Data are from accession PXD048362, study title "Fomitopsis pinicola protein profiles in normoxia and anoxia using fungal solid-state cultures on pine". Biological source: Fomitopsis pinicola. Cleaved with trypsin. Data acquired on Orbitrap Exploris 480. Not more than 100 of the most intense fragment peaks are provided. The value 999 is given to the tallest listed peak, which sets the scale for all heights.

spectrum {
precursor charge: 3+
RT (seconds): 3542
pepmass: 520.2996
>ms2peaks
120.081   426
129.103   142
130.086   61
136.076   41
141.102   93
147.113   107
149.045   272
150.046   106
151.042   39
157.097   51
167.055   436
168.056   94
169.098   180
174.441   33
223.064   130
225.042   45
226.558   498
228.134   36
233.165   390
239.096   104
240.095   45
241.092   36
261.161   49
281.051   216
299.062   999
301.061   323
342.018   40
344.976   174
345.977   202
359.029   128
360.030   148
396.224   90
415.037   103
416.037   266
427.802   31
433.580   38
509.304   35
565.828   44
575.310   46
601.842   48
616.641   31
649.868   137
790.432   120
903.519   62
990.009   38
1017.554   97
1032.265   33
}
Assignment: FIPALNISKEDLAK
How sure: 0.99
Also possible: none
Elemental formula: C72H119N17O21
Precursor error: +0.2 ppm
Explained intensity: 26%
Backbone bonds with an ion: 7 of 13
Precursor neutral mass: 1557.877 Da
Order not fixed by the main ion series: F1-I2, P3-A4, S8-K9, E10-A13
Interpreted peaks: 120.081 (imm. F), 129.103 (y1-H2O), 130.086 (y1-NH3), 147.113 (y1), 233.165 (a2), 261.161 (b2), 396.224 (internal PALN), 433.580 (y12^3), 565.828 (y10^2), 575.310 (y5), 649.868 (y12^2), 790.432 (y7), 903.519 (y8), 1017.554 (y9)